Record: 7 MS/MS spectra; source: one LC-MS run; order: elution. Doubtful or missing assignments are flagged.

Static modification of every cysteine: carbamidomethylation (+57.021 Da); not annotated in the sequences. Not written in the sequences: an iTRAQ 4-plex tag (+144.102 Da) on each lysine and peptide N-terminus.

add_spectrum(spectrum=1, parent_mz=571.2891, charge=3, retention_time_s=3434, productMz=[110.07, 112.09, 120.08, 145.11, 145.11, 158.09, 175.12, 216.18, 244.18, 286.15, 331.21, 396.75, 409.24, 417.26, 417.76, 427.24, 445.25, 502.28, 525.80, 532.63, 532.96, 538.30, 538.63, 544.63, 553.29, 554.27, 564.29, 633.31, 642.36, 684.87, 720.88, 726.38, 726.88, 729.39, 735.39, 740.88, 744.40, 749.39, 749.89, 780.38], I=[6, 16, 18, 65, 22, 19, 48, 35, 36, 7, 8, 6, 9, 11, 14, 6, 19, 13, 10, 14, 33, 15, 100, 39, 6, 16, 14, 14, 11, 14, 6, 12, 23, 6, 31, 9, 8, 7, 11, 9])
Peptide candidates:
1. SKSSRFS(+79.97)GGFGAR 0.90
Chemical formula: C65[13C]6H115N22[15N]2O23P | Residues the ladder does not order: S1-R5, F6-S7, G8-A12
Fragment annotation: 175.12 y1; 564.29 y6; 417.76 b5(2+); 158.09 y1-17; 286.15 y3-17; 633.31 y7-98; 780.38 y8-98; 409.24 b5-17(2+); 525.80 b7-98(2+); 684.87 b11-98(2+); 538.63 parent-98(3+); 112.09 immonium R-17; 120.08 immonium F; 145.11 cleaved tag

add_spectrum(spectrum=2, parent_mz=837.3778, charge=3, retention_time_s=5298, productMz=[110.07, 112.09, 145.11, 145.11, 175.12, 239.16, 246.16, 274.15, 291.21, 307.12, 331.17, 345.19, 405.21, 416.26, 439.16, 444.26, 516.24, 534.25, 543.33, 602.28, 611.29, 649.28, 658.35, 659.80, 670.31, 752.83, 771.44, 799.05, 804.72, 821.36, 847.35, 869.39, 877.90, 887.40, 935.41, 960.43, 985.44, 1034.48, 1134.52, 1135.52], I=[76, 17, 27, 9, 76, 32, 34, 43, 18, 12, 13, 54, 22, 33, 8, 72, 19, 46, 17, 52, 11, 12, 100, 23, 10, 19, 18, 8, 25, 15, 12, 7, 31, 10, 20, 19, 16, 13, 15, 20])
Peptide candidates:
1. EAVVDLHADDSRIS(+79.97)EDETER 0.80
2. EAVVDLHADDS(+79.97)RISEDETER 0.20
The fragments leave the site open.
Fragment annotation (best match): 175.12 y1; 405.21 y3; 534.25 y4; 649.28 y5; 274.15 b1; 345.19 b2; 444.26 b3; 543.33 b4; 658.35 b5; 771.44 b6; 516.24 y4-18; 847.35 y7-98; 960.43 y8-98; 602.28 y10-98(2+); 659.80 y11-98(2+); 752.83 y13-98(2+); 821.36 y14-98(2+); 877.90 y15-98(2+); 935.41 y16-98(2+); 1034.48 y18-98(2+); 246.16 a1; 416.26 a3; 804.72 parent-98(3+); 439.16 int. HADD; 110.07 immonium H; 112.09 immonium R-17; 145.11 cleaved tag

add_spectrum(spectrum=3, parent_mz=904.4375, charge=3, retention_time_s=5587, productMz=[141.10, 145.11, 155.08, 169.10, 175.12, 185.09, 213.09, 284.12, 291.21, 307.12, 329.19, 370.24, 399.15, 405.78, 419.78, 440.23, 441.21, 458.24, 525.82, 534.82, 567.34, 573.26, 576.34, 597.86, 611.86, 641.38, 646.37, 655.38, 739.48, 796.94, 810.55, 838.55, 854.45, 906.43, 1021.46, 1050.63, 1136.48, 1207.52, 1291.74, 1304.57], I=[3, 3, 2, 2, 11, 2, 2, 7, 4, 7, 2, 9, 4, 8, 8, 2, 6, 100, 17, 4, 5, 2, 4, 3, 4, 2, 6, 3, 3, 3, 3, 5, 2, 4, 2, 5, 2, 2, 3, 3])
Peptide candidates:
1. RKPS(+79.97)VPDTASPADDSFVDPGER 0.99
Chemical formula: C107[13C]6H180N31[15N]2O42P | Residues the ladder does not order: R1-S10, S15-V17, P19-E21
Fragment annotation: 175.12 y1; 458.24 y4; 573.26 y5; 906.43 y8; 1021.46 y9; 1136.48 y10; 1207.52 y11; 1304.57 y12; 440.23 y4-18; 441.21 y4-17; 739.48 b4-98; 370.24 b4-98(2+); 838.55 b5-98; 419.78 b5-98(2+); 1050.63 b7-98; 525.82 b7-98(2+); 576.34 b8-98(2+); 611.86 b9-98(2+); 655.38 b10-98(2+); 796.94 b13-98(2+); 854.45 b14-98(2+); 141.10 int. PA-28; 155.08 int. PG; 169.10 int. PA; 185.09 int. SP; 213.09 int. PD; 284.12 int. PAD; 399.15 int. PADD; 145.11 cleaved tag

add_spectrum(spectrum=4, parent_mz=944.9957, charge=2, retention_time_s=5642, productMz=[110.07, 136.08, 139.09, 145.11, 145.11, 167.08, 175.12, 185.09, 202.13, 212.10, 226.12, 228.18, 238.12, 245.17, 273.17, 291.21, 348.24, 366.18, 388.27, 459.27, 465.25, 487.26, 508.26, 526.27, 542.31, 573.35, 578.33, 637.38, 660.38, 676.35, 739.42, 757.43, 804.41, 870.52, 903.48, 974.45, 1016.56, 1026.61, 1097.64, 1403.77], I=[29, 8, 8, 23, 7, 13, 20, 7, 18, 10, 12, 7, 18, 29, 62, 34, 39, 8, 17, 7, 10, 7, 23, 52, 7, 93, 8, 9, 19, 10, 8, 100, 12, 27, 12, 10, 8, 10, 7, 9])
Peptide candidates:
1. GAPSS(+79.97)PAAGVLPSPQGK 0.85
2. GAPS(+79.97)SPAAGVLPSPQGK 0.15
The fragments leave the site open.
Chemical formula: C74[13C]6H134N21[15N]2O27P | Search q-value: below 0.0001 | Residues the ladder does not order: P3-A7, G9-V10, P14-Q15
Fragment annotation (best match): 291.21 y1; 348.24 y2; 573.35 y4; 660.38 y5; 757.43 y6; 870.52 y7; 1026.61 y9; 1097.64 y10; 202.13 b1; 273.17 b2; 459.27 y3-17; 739.42 y6-18; 526.27 b5-98; 245.17 a2; 167.08 int. PS-18; 185.09 int. PS; 226.12 int. PQ; 145.11 cleaved tag

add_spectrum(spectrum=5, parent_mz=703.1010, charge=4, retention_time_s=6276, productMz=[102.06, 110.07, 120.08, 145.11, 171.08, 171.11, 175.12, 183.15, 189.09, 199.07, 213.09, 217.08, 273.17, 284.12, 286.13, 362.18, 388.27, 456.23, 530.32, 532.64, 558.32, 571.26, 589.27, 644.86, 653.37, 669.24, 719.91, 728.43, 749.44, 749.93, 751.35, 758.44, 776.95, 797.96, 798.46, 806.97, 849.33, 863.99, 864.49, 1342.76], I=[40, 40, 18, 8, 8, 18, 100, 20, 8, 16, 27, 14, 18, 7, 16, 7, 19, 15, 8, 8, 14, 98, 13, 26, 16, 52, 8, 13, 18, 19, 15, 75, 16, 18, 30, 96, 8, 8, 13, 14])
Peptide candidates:
1. QNS(+79.97)DPTSENPPLPTRIEKFDR 0.90
Chemical formula: C112[13C]6H190N33[15N]2O42P | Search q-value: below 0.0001 | Residues the ladder does not order: N2-D4, P5-E8, P11-L12, P13-D20
Fragment annotation: 175.12 y1; 653.37 y9(2+); 758.44 y11(2+); 806.97 y12(2+); 863.99 y13(2+); 273.17 b1; 669.24 b4; 644.86 y9-17(2+); 749.44 y11-18(2+); 749.93 y11-17(2+); 797.96 y12-18(2+); 798.46 y12-17(2+); 456.23 b3-98; 571.26 b4-98; 849.33 b6-18; 171.08 int. TS-18; 189.09 int. TS; 199.07 int. SE-18; 213.09 int. DP; 217.08 int. SE; 102.06 immonium E; 120.08 immonium F; 145.11 cleaved tag; 864.49 y13(2+) isotope

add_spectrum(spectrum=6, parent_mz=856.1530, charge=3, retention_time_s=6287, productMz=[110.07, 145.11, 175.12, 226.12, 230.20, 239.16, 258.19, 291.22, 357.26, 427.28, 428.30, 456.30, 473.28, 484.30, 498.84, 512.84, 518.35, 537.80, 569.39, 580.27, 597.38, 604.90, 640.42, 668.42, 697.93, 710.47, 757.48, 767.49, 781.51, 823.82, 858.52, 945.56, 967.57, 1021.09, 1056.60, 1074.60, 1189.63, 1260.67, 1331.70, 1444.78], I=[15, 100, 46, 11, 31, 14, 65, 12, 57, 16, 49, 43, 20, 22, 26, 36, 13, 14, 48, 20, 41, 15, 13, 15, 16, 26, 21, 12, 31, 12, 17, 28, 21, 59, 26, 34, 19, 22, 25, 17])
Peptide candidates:
1. IVAPGKGILAADESTGS(+79.97)IAKR 0.90
2. IVAPGKGILAADEST(+79.97)GSIAKR 0.05
The fragments leave the site open.
Chemical formula: C101[13C]9H193N29[15N]3O35P | Residues the ladder does not order: P4-G7, E13-I18, A19-K20
Fragment annotation (best match): 175.12 y1; 518.35 y3; 258.19 b1; 357.26 b2; 428.30 b3; 456.30 b7(2+); 512.84 b8(2+); 569.39 b9(2+); 604.90 b10(2+); 640.42 b11(2+); 697.93 b12(2+); 757.48 y6-98; 858.52 y7-98; 945.56 y8-98; 473.28 y8-98(2+); 1074.60 y9-98; 537.80 y9-98(2+); 1189.63 y10-98; 1260.67 y11-98; 1331.70 y12-98; 1444.78 y13-98; 1021.09 y18-98(2+); 1056.60 y19-98(2+); 230.20 a1; 226.12 int. APG; 427.28 int. PGK; 484.30 int. PGKG; 597.38 int. PGKGI; 710.47 int. PGKGIL; 145.11 cleaved tag

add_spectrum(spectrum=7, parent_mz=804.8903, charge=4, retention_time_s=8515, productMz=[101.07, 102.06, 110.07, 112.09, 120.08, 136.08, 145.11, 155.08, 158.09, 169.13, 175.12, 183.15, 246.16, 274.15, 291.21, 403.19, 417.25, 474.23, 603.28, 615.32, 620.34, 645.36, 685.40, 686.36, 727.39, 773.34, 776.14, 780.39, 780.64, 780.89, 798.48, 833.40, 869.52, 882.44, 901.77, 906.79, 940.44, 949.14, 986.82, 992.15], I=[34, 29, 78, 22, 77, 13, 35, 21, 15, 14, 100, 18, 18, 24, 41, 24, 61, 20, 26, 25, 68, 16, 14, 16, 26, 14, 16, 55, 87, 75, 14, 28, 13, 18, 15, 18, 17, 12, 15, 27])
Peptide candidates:
1. EEAESTLQSFRQDVDNAS(+79.97)LARLDLER 0.90
Chemical formula: C128[13C]3H215N39[15N]O52P | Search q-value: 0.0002 | Residues the ladder does not order: S5-D13, V14-D15, N16-R21, L22-D23, L24-E25
Fragment annotation: 175.12 y1; 417.25 y3; 645.36 y5; 274.15 b1; 403.19 b2; 474.23 b3; 603.28 b4; 833.40 b13(2+); 940.44 b15(2+); 158.09 y1-17; 620.34 y11-98(2+); 727.39 y13-98(2+); 773.34 b6-18; 246.16 a1; 780.39 parent-98(4+); 101.07 immonium Q; 102.06 immonium E; 112.09 immonium R-17; 120.08 immonium F; 145.11 cleaved tag; 780.64 parent-98(4+) isotope; 780.89 parent-98(4+) 2nd isotope

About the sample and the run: The sample originates from Mus musculus. The study asks how type I interferon (IFN-α) changes protein phosphorylation in the brain. Primary mouse microglia and astrocytes were treated with IFN-α for 0, 5, 15 and 30 min, and cerebella of transgenic GIFN39 mice with brain-targeted IFN-α production were compared with wild-type mice. Conditions were multiplexed with isobaric labels, and peptides were split into phospho-enriched and non-phosphorylated populations with HILIC fractionation. Recorded for this sample: material: primary astrocytes; extract: singly phosphorylated peptides; fraction: 2. Proteins were cut into peptides with trypsin. The data come from Q Exactive.